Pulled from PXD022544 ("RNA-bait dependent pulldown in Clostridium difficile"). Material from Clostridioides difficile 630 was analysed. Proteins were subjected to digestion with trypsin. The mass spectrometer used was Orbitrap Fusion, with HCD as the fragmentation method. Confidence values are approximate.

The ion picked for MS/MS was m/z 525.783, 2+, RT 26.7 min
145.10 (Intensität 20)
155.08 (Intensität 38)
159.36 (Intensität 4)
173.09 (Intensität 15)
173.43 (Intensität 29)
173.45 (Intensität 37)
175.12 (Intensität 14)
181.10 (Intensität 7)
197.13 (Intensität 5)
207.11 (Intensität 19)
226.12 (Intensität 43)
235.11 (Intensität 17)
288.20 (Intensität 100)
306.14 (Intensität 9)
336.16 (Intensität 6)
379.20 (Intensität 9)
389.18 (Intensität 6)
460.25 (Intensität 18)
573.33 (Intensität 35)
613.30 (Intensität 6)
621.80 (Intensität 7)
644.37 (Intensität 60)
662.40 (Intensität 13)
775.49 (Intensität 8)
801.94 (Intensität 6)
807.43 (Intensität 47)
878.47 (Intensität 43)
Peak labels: 175.12 -> y1+ +R | 288.20 -> y2+ +I | 460.25 -> y4+ +GD | 573.33 -> y5+ +L | 644.37 -> y6+ +A | 807.43 -> y7+ +Y | 878.47 -> y8+ +A | 173.09 -> b2+ +AT | 155.08 -> b2-H2O+ | 226.12 -> b3-H2O+ | 389.18 -> b4-H2O+ | 145.10 -> a2+ | 207.11 -> internal AY-CO | 235.11 -> internal AY | 306.14 -> internal AYA | 336.16 -> internal TAY
Hits: {"ATAYALGDIR": "99%"}
Mods: none
Elemental formula: C46H75N13O15
Calculated mass: 1049.5506 Da
Share of listed intensity explained: 79%
Backbone bonds with an ion: 7 of 9
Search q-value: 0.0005
Neutral mass: 1049.551 Da